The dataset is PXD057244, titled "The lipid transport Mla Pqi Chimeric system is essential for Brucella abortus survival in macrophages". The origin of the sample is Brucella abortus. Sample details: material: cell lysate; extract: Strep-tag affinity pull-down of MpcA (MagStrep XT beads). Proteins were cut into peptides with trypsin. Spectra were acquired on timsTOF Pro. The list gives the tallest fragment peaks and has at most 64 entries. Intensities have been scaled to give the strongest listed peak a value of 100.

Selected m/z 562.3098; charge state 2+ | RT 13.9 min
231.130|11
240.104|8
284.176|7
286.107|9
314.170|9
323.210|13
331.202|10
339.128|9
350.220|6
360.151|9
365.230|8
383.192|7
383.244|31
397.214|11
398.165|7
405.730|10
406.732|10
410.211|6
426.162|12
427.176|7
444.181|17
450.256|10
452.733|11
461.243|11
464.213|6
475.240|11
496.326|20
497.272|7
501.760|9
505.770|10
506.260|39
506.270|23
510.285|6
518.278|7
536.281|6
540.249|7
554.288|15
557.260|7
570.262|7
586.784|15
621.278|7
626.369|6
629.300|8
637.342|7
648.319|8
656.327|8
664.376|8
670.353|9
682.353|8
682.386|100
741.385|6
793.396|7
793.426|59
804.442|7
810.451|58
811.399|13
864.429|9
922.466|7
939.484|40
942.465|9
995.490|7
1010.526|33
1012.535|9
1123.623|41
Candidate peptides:
- LAEQGELVHK: 0.99
PTMs: none | Formula: C49H82N14O16 | Monoisotopic mass: 1122.6033 Da | Error: +1.5 ppm | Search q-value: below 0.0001 | Order not shown by the fragments: G5-E6, H9-K10
Peak annotations: 284.18 is y2; 314.17 is b3; 350.22 is internal LVH; 365.23 is y3-H2O; 383.24 is y3; 397.21 is y7-NH3^2; 405.73 is y7^2; 461.24 is y8-H2O^2; 496.33 is y4; 505.77 is y9^2; 664.38 is y6-H2O; 682.39 is y6; 741.39 is b7; 793.43 is y7-NH3; 810.45 is y7; 922.47 is y8-NH3; 939.48 is y8; 1010.53 is y9; 1123.62 is parent